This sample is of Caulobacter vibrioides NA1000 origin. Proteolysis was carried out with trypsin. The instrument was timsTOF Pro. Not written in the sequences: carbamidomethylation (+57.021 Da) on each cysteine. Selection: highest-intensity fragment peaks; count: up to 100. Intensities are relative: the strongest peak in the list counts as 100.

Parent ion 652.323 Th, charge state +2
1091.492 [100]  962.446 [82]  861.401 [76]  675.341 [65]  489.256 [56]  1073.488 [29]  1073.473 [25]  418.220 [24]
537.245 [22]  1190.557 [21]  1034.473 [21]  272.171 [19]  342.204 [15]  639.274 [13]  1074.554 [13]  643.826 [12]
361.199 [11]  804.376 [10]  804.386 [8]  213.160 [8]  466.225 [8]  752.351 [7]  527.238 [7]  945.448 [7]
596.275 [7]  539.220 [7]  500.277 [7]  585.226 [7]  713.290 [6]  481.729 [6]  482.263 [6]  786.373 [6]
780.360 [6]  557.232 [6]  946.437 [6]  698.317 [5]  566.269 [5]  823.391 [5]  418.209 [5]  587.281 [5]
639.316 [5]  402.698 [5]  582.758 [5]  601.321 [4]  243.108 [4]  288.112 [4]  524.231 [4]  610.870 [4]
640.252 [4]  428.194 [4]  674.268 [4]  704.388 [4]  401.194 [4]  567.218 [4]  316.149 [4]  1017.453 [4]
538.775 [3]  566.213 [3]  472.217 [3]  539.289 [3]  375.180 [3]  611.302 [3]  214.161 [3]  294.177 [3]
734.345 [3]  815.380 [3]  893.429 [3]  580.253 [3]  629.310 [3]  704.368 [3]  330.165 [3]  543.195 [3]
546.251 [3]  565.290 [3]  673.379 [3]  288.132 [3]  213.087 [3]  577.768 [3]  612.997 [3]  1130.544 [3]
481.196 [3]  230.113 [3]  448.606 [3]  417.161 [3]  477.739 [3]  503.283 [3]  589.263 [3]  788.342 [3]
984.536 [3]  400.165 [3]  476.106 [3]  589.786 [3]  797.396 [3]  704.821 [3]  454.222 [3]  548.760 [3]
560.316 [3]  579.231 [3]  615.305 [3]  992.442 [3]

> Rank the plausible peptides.
#1 LVETGEWAGWR: confident, 99%

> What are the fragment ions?
1091.492 [y9], 962.446 [y8], 861.401 [y7], 675.341 [y5], 489.256 [y4], 1073.473 [y9-H2O], 418.220 [y3], 537.245 [y9-H2O++], 1190.557 [y10], 342.204 [b3], 361.199 [y2], 804.376 [y6], 213.160 [b2], 500.277 [b5], 481.729 [y8++], 482.263 [b5-H2O], 786.373 [y6-H2O], 587.281 [y10-NH3++], 402.698 [y6++], 601.321 [a6], 401.194 [y3-NH3], 611.302 [b6-H2O], 815.380 [b7], 629.310 [b6], 330.165 [int VET], 546.251 [y9++], 417.161 [int ETGE], 797.396 [b7-H2O]

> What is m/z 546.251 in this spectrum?
m/z 546.251: y9++, the last 9 residues (ETGEWAGWR), charge 2+.